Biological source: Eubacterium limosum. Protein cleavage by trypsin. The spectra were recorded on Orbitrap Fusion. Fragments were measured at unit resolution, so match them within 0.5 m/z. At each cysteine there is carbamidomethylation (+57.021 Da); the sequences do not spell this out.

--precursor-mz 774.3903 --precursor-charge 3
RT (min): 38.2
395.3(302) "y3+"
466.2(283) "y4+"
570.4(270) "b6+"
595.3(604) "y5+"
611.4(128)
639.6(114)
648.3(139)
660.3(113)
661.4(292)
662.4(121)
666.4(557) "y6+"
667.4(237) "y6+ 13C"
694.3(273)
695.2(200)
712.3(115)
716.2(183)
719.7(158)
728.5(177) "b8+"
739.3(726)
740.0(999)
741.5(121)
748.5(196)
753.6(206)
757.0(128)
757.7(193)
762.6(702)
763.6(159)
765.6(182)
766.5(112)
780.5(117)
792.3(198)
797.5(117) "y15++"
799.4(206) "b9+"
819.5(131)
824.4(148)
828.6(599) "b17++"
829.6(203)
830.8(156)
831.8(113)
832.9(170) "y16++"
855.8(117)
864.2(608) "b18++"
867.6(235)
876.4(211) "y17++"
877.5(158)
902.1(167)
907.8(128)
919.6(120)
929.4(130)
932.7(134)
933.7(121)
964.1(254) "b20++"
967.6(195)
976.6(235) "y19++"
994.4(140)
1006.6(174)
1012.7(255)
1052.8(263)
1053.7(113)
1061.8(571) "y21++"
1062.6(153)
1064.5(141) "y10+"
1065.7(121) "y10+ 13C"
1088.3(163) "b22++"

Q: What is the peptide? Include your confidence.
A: AQVASISAADTEIGDLIAEAM(+15.99)TK (prob. 0.99)

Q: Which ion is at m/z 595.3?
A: m/z 595.3 = y5+; the last 5 residues (EAMTK), charge 1+.

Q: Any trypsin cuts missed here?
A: None.

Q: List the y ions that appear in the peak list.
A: y3, y4, y5, y6, y10, y15, y16, y17, y19 and y21.